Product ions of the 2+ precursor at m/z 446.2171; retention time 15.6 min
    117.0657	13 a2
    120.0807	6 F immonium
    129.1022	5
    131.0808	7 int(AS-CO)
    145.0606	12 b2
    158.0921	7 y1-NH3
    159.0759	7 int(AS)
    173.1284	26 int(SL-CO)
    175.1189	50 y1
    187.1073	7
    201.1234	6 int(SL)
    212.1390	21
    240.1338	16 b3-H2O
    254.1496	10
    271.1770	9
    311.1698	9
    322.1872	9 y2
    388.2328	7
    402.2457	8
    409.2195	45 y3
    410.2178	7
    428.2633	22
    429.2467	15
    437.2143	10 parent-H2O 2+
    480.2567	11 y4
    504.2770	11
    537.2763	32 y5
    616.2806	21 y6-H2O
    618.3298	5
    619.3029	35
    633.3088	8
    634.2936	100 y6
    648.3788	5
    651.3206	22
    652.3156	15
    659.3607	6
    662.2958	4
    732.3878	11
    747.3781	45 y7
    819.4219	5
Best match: GSLN[-17.0265]GASFR
ID confidence: likely
Competing matches: none close
Measured neutral mass: 890.420 Da

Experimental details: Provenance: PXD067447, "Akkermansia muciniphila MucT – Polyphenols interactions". Organism of origin: Akkermansia muciniphila ATCC BAA-835. Recorded for this sample: strain: MucT (ATCC BAA-835); material: cells; medium: basal medium; treatment: vehicle control; time: 21 h. Proteins were proteolysed with trypsin. Tandem mass spectra were obtained on Orbitrap Exploris 480 by means of HCD fragmentation.